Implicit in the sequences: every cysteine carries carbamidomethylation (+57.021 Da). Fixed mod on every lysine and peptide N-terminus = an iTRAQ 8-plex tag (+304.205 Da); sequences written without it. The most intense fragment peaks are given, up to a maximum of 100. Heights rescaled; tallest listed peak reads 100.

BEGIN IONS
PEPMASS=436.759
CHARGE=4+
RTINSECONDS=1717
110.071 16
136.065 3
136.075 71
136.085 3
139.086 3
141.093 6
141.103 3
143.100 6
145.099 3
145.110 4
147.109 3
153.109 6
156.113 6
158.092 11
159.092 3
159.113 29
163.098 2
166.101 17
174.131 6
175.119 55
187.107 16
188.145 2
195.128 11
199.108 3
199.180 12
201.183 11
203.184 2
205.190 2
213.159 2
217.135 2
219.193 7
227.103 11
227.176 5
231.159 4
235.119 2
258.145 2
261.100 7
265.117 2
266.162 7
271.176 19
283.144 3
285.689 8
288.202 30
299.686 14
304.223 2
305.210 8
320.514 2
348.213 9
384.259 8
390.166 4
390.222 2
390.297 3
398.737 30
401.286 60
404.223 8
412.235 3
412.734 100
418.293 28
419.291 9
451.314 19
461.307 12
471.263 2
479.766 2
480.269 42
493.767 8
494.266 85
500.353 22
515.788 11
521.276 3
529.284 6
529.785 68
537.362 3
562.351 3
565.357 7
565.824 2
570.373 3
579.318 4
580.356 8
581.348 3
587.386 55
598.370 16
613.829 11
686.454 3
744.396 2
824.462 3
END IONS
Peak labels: {"y1+": 175.12, "y2+": 288.20, "y3+": 401.29, "y4+": 500.35, "y5+": 587.39, "y6+": 686.45, "b1+": 461.31, "b1++": 231.16, "b2+": 598.37, "b2++": 299.69, "b3++": 348.21, "b4+": 824.46, "b4++": 412.73, "b5++": 494.27, "b6++": 529.79, "b7++": 579.32, "y1-NH3+": 158.09, "y2-NH3+": 271.18, "y3-NH3+": 384.26, "b2-H2O+": 580.36, "b2-NH3+": 581.35, "b4-NH3++": 404.22, "b6-NH3++": 521.28, "b8-H2O++": 613.83, "a2+": 570.37, "int(VS-CO)": 159.11, "int(VS)": 187.11, "int(PE-CO)": 199.11, "int(LL-CO)": 199.18, "int(VL)": 213.16, "int(PE)": 227.10, "int(LL)": 227.18, "int(HP)": 235.12, "int(AVS)": 258.15, "int(PEY)": 390.17, "imm(H)": 110.07, "imm(Y)": 136.08, "cleaved tag": 305.21}
Top candidate: RHPEYAVSVLLR (99%)
Modified residues: only the fixed ones
Molecular formula: C72[13C]7H130N23[15N]O20
Measured neutral mass: 1743.007 Da
Residues whose order the peaks leave open: none

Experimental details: The proteins had been digested by trypsin. The instrument was Q Exactive.